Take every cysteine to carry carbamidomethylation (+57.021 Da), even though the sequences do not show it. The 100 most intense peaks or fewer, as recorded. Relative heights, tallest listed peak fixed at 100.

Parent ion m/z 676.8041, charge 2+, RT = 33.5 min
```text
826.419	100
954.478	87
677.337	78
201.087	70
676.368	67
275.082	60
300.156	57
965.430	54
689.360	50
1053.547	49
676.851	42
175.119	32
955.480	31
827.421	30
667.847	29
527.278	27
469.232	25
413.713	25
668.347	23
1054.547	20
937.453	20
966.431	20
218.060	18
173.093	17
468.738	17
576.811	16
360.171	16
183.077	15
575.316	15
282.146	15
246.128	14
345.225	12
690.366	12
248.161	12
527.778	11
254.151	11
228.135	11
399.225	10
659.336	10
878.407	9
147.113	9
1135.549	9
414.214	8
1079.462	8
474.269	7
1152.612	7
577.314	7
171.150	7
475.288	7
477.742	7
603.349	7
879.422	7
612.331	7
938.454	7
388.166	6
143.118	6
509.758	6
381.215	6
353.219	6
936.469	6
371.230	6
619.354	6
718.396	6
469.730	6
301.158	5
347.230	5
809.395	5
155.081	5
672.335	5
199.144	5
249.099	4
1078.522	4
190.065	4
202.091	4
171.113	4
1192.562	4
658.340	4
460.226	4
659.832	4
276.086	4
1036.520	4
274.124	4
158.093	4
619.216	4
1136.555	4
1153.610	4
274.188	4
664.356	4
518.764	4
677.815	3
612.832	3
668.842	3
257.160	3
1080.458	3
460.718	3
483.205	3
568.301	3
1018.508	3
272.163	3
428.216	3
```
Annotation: y_1 = 147.113 | a_2 = 190.065 | b_2 = 218.060 | y_2 = 248.161 | b_3 = 275.082 | b_3 M+1 = 276.086 | y_3 = 347.230 | a_4 = 360.171 | b_4 = 388.166 | y_5 = 475.288 | y_6 = 603.349 | y_8 = 878.407 | y_9 = 965.430 | y_9 M+1 = 966.431 | y_10 = 1078.522 | y_11 = 1135.549 | y_11 M+1 = 1136.555 | y_12 = 1192.562
Matches:
1) CGGISCDQGAVTK (confidence 99%)
PTMs: only the fixed ones
Chemical formula: C52H89N17O21S2
Mass error: +5.6 ppm
Intensity explained: 16%
Backbone bonds with an ion: 10 of 12
Precursor neutral mass: 1351.594 Da

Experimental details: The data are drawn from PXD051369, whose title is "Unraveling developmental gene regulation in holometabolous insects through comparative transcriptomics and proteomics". The biological material was derived from Bombyx mori. Sample conditions: material: whole animal; time: pupa, day 3 post-pupation; stage: pupa. Proteolysis: trypsin. Fragmentation: HCD; instrument: Orbitrap Exploris 480.